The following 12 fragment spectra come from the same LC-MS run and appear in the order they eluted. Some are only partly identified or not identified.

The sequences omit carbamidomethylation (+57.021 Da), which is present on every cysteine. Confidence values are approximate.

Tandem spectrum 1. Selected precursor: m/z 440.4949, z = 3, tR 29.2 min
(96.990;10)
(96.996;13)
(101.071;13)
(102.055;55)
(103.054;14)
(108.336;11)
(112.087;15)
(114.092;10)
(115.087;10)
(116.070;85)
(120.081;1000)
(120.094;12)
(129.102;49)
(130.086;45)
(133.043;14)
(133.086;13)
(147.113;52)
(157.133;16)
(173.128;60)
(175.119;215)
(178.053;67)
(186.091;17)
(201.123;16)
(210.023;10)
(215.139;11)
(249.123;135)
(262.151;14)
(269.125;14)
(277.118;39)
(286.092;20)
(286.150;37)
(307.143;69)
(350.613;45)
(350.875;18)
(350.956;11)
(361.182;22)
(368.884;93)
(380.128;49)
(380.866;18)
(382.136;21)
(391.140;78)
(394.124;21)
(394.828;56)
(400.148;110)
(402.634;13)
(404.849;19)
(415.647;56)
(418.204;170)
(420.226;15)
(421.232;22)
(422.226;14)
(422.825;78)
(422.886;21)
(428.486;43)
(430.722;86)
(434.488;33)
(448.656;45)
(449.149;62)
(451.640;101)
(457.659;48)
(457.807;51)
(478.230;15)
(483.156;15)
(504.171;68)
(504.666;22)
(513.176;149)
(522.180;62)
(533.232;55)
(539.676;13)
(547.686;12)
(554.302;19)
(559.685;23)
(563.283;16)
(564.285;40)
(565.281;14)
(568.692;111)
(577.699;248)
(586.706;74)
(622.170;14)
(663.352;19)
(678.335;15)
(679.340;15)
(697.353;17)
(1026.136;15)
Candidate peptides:
  FEEDVEDGGER, carrying a calcium ion in place of two protons (+37.947 Da) at an undetermined site (confidence 90%)
Fragment assignments:
imm E 102.055
imm R-NH3 112.087
imm F 120.081
y1 175.119
a2 249.123
b2 277.118
y2-H2O 286.150
y6 2+ 350.613
y3 361.182
y7-H2O 2+ 391.140
y7 2+ 400.148
y4 418.204
precursor-H2O 3+ 434.488
y8-H2O 2+ 448.656
y8-NH3 2+ 449.149
y8 2+ 457.659
y9-H2O 2+ 513.176
y9 2+ 522.180
y5 533.232
y10-H2O 2+ 577.699
y10 2+ 586.706

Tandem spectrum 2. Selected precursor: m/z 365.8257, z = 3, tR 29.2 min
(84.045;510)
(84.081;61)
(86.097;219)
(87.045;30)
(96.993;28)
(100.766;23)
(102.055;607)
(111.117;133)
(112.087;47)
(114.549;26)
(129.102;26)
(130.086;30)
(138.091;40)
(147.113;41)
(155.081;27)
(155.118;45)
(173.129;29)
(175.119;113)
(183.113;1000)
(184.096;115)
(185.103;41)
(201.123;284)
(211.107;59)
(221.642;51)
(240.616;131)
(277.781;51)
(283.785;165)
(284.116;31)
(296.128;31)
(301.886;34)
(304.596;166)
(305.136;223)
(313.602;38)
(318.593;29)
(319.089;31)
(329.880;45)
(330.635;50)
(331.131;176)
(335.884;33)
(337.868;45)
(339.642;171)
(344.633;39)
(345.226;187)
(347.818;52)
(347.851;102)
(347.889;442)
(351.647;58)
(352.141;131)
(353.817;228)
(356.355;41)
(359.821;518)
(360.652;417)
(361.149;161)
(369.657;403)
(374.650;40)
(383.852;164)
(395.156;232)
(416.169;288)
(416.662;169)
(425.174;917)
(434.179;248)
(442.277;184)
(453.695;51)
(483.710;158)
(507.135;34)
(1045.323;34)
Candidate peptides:
  EVEEEPGLR plus a calcium ion in place of two protons (+37.947 Da), site not determined (confidence 90%)
Fragment assignments:
imm E-H2O 84.045
imm L/I 86.097
a1 102.055
imm R-NH3 112.087
PG internal 155.081
y1 175.119
a2 201.123
b2-H2O 211.107
y4 2+ 221.642
y5-H2O 2+ 296.128
y5 2+ 305.136
y3 345.226
precursor-H2O 3+ 359.821
y6-H2O 2+ 360.652
y6-NH3 2+ 361.149
y6 2+ 369.657
y7-H2O 2+ 425.174
y7 2+ 434.179
y4 442.277
y8 2+ 483.710

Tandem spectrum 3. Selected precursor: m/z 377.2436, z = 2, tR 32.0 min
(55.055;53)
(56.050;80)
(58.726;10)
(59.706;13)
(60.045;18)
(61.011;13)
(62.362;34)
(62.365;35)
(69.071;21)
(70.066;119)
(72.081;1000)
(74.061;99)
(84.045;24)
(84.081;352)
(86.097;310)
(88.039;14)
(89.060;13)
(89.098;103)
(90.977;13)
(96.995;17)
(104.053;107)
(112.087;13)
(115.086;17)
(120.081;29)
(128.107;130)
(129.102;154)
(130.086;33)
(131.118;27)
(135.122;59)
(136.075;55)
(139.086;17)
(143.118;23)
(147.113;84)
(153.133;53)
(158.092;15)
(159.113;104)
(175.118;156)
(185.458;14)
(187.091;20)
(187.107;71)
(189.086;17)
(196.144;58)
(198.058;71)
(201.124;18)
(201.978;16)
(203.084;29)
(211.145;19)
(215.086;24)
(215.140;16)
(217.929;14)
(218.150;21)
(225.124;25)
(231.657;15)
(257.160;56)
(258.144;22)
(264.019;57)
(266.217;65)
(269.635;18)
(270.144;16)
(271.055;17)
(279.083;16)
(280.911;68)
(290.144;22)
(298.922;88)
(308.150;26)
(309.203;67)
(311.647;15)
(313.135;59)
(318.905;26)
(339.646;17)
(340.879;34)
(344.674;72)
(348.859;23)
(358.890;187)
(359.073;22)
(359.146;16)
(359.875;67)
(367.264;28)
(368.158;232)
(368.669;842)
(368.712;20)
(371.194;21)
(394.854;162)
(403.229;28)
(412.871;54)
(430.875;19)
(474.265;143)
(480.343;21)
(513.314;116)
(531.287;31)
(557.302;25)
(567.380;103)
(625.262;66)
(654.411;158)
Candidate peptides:
  VSSLTLK(+6) (confidence 85%)
Monoisotopic mass: 752.4739 Da; Precursor mass error: -1.7 ppm; Residues whose order the peaks leave open: none
Fragment assignments:
imm S 60.045
imm V 72.081
imm T 74.061
imm L/I 86.097
y1-H2O 135.122
y1 153.133
a2 159.113
b2 187.107
y2 266.217
y3 367.264
y4 480.343
y5 567.380
y6 654.411

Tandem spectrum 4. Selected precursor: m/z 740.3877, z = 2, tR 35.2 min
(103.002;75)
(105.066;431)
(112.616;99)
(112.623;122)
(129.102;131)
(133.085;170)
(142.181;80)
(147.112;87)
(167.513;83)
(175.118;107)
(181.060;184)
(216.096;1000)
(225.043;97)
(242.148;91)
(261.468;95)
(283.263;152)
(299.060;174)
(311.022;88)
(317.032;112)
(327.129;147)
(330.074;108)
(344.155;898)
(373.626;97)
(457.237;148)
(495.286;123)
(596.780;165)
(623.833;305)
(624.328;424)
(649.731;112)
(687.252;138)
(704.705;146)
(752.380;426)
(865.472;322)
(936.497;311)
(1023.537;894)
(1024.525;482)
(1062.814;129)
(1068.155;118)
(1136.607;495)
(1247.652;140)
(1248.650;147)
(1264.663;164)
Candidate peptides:
  SQQLSALQEENVK(+6) (confidence 99%)
Monoisotopic mass: 1478.7672 Da; Precursor mass error: -4.3 ppm; Residues whose order the peaks leave open: S1-Q2, E10-K13
Fragment assignments:
b2 216.096
QL internal 242.148
b3-NH3 327.129
b3 344.155
b4 457.237
y4 495.286
y11-H2O 2+ 623.833
y5 624.328
y6 752.380
y7 865.472
y8 936.497
y9 1023.537
y10 1136.607
y11-NH3 1247.652
y11-NH3 iso1 1248.650
y11 1264.663

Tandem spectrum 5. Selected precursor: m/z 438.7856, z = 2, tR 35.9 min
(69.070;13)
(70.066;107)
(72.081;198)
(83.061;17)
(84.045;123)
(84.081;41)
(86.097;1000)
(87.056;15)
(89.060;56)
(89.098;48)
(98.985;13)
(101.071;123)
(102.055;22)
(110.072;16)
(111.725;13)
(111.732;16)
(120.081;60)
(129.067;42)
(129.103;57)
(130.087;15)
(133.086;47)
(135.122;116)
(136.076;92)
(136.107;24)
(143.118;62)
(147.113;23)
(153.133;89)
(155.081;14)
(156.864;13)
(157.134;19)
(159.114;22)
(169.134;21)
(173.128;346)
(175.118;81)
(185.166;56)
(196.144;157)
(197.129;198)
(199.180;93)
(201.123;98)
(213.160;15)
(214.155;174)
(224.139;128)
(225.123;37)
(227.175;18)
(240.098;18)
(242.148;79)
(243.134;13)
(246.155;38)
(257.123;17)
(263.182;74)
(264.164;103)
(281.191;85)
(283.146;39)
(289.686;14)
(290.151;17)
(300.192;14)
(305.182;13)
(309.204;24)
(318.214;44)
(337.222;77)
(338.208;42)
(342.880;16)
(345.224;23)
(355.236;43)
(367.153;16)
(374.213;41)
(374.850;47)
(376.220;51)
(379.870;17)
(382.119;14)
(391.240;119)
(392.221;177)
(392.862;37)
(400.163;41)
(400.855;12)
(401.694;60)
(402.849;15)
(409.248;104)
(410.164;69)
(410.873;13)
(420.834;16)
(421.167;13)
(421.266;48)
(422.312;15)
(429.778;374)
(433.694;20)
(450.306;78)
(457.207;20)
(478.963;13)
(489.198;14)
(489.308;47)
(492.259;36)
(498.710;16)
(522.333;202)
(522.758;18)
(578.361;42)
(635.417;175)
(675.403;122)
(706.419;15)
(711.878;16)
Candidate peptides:
  QLLIQQK(+6) (confidence 99%)
Monoisotopic mass: 875.5536 Da; Precursor mass error: +3.5 ppm; Residues whose order the peaks leave open: Q1-L2
Fragment assignments:
imm Q-NH3 84.045
imm L/I 86.097
a1 101.071
y1-H2O 135.122
y1-NH3 136.107
y1 153.133
LL-CO internal 199.180
a2 214.155
b2-H2O 224.139
b2-NH3 225.123
LL internal 227.175
b2 242.148
QQ internal 257.123
y2-H2O 263.182
y2-NH3 264.164
y2 281.191
y5 2+ 318.214
b3-H2O 337.222
b3-NH3 338.208
b3 355.236
y3-H2O 391.240
y3-NH3 392.221
y3 409.248
precursor-H2O 2+ 429.778
b4-H2O 450.306
y4 522.333
b5-H2O 578.361
y5 635.417
b6-H2O 706.419

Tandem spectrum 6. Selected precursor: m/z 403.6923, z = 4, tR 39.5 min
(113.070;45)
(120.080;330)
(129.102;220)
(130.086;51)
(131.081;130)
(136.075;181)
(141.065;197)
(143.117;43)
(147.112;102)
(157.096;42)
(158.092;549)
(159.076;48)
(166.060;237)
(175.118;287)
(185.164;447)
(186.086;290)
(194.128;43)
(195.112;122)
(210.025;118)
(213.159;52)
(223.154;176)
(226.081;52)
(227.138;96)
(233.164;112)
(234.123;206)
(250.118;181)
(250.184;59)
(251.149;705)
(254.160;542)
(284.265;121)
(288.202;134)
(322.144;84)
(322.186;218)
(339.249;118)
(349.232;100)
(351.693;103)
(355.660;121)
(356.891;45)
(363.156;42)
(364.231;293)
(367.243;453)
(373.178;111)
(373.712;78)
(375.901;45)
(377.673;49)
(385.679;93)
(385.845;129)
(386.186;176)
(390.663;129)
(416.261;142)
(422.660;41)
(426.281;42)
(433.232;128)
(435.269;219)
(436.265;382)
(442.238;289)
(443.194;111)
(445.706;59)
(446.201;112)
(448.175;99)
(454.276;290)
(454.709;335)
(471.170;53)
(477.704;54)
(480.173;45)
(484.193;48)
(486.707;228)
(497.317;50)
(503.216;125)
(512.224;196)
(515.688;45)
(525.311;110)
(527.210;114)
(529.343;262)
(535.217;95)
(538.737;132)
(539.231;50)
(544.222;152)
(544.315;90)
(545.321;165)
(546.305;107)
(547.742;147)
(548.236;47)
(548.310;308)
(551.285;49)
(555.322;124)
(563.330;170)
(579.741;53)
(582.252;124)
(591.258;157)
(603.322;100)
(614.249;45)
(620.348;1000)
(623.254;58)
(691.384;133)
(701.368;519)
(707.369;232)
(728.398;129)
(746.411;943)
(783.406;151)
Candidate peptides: no peptide assigned

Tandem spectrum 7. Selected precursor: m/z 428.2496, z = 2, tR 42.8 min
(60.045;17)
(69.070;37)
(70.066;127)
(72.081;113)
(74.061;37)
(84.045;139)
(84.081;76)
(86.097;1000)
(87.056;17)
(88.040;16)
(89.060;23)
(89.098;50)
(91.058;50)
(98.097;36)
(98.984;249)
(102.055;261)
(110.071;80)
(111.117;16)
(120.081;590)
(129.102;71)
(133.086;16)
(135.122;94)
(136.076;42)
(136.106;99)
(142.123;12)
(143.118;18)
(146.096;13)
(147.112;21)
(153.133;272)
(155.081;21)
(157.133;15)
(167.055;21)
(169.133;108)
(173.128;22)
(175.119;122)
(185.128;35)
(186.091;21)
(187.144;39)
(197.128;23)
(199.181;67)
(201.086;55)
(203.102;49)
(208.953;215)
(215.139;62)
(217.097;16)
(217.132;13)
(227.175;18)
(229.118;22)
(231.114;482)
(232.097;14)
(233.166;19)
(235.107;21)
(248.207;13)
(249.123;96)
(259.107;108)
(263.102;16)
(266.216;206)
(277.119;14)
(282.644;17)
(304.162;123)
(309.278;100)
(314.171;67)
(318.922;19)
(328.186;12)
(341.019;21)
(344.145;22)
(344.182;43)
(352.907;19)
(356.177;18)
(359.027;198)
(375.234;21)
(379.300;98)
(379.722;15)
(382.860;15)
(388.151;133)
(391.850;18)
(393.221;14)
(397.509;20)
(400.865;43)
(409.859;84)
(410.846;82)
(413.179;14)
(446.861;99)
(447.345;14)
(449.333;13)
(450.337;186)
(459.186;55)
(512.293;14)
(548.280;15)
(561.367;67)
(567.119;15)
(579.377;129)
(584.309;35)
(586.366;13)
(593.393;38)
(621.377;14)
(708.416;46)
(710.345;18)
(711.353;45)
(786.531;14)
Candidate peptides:
  EFEALIK(+6) (confidence 99%)
Monoisotopic mass: 854.4845 Da; Precursor mass error: +0.2 ppm; Residues whose order the peaks leave open: E1-F2
Fragment assignments:
imm E-H2O 84.045
imm L/I 86.097
a1 102.055
imm F 120.081
y1-H2O 135.122
y1-NH3 136.106
y1 153.133
AL-CO internal 157.133
AL internal 185.128
LI-CO internal 199.181
EA internal 201.086
LI internal 227.175
y2-H2O 248.207
a2 249.123
b2-H2O 259.107
y2 266.216
b2 277.119
EAL internal 314.171
y3 379.300
b3-H2O 388.151
y4 450.337
b4-H2O 459.186
y5-H2O 561.367
y5 579.377

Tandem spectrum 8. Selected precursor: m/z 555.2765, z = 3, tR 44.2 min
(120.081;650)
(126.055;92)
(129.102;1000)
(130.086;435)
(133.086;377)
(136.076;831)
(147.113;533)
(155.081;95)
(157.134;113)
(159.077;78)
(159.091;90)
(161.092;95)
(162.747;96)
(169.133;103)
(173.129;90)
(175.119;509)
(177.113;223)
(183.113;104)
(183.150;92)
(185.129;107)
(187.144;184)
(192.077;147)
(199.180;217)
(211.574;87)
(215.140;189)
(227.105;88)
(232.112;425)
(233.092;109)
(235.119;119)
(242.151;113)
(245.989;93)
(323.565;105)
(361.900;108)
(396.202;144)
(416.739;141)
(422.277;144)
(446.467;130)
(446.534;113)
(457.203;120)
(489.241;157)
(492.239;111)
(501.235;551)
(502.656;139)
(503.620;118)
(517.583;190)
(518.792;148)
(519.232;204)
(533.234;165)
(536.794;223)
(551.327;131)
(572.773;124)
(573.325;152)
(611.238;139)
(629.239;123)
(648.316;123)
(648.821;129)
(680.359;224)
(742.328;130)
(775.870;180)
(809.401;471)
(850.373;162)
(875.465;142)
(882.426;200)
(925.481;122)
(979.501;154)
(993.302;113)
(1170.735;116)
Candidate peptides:
  IPGTSNN(deam)GLEEEFKK (confidence 80%)
  IPGTSN(deam)NGLEEEFKK (confidence 20%)
The site of the modification is ambiguous.
Fragment assignments, taking the likeliest candidate:
imm F 120.081
y1-H2O 129.102
y1-NH3 130.086
y1 147.113
a2 183.150
y6-H2O 2+ 396.202
y3 422.277
PGTSN internal 457.203
y14 3+ 517.583
y4 551.327
y11 2+ 648.316
y11 2+ iso1 648.821
y5 680.359
b8 742.328
y14 2+ 775.870
y6 809.401
y8 979.501

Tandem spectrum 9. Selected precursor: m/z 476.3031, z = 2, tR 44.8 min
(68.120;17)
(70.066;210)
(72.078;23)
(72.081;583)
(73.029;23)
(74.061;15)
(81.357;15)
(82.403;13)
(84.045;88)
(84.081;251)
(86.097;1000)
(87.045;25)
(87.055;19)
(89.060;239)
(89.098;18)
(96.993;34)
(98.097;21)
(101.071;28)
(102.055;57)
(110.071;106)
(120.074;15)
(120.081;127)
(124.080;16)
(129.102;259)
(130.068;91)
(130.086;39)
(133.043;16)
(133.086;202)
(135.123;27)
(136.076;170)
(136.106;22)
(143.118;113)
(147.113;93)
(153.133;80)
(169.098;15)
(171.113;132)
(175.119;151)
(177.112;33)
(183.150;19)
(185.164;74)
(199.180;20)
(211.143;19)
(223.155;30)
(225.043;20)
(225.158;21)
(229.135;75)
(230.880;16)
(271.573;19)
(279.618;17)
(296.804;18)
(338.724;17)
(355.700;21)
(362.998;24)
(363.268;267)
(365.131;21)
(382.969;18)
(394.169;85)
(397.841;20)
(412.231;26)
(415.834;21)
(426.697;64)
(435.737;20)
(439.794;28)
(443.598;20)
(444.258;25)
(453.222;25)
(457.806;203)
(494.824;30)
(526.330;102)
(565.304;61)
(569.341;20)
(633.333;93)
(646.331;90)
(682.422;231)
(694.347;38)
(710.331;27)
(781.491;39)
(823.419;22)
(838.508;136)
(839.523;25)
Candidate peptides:
  LGVGVYPIK(+6) (confidence 99%)
Monoisotopic mass: 950.5896 Da; Precursor mass error: +2.1 ppm; Residues whose order the peaks leave open: G4-V5, P7-I8
Fragment assignments:
imm P 70.066
imm V 72.081
imm L/I 86.097
y1-H2O 135.123
imm Y 136.076
y1-NH3 136.106
a2 143.118
y1 153.133
b2 171.113
PI-CO internal 183.150
PI internal 211.143
y3 363.268
y4 526.330
y6 682.422
y7 781.491
y8 838.508

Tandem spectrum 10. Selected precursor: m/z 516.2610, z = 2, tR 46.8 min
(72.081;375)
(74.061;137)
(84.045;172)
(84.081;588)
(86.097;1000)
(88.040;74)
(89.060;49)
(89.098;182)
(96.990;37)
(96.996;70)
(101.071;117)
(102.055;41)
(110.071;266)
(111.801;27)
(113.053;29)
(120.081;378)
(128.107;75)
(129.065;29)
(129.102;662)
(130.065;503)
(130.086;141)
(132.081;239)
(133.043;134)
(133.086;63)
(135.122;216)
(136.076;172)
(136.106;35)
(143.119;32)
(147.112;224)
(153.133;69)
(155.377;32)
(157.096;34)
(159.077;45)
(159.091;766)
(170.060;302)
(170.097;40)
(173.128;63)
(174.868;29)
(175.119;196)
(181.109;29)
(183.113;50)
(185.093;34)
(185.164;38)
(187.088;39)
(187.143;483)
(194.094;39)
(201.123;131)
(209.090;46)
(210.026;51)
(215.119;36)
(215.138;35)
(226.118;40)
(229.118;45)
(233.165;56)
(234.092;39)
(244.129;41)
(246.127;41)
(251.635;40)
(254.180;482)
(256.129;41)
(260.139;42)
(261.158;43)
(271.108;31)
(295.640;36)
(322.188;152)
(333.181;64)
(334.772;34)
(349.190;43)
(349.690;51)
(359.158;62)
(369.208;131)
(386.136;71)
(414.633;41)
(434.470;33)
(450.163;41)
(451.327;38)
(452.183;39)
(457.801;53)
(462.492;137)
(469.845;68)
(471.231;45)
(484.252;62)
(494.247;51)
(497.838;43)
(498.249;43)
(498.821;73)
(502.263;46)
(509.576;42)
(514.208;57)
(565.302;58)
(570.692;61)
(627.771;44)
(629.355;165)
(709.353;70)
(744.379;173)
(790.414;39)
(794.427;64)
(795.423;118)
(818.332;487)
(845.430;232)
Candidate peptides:
  WTDLFDTK(+6) (confidence 90%)
Monoisotopic mass: 1030.5067 Da; Precursor mass error: +0.7 ppm; Residues whose order the peaks leave open: L4-F5
Fragment assignments:
imm T 74.061
imm L/I 86.097
imm D 88.040
imm F 120.081
y1-H2O 135.122
y1-NH3 136.106
y1 153.133
imm W 159.091
y2 254.180
a2 260.139
y3 369.208
y5 629.355
y6 744.379
y7 845.430

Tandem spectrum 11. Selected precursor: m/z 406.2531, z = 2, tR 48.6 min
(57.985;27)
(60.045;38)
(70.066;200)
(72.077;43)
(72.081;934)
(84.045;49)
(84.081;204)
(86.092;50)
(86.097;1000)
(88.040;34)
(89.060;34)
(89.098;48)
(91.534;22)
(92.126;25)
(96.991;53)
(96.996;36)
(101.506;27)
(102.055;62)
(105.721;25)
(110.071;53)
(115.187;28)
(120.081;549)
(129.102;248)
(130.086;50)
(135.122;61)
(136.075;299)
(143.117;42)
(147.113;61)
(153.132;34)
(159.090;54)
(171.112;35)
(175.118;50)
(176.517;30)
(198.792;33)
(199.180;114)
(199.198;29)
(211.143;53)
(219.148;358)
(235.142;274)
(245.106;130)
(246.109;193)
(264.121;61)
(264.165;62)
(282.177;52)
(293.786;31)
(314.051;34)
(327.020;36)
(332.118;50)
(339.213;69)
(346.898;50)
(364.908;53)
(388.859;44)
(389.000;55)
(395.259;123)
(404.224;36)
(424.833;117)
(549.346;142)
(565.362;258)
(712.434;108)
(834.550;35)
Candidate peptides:
  VFGILEK(+6) (confidence 75%)
Fragment assignments:
imm V 72.081
imm E-H2O 84.045
imm L/I 86.097
imm E 102.055
imm F 120.081
y1-H2O 135.122
GI-CO internal 143.117
y1 153.132
GI internal 171.112
a2 219.148
y2-H2O 264.165
y2 282.177
y3 395.259
y5 565.362
y6 712.434

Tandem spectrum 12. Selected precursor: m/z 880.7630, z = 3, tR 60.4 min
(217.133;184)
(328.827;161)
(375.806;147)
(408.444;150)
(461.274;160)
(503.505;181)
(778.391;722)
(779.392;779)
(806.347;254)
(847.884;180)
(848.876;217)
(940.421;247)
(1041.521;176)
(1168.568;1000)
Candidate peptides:
  ESVLNSSVKTGN(deam)ESGSNLSDSGSVKR isolated at M+1 (confidence 10%)
  ESVLN(deam)SSVKTGNESGSNLSDSGSVKR isolated at M+1 (confidence 10%)
  ESVLNSSVKTGNESGSN(deam)LSDSGSVKR isolated at M+1 (confidence 10%)
Fragment assignments, taking the likeliest candidate: none made

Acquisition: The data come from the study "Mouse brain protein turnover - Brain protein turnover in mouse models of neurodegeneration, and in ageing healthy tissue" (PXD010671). The sample was prepared from Mus musculus. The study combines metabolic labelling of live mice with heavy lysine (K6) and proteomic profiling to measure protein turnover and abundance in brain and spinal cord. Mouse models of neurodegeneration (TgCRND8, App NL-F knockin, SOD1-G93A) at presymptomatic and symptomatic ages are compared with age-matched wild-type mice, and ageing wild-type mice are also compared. Sample conditions: medium: heavy lysine (13C6-lysine) diet. Protein cleavage by trypsin. Instrument used: Q Exactive. Fragmentation used: HCD.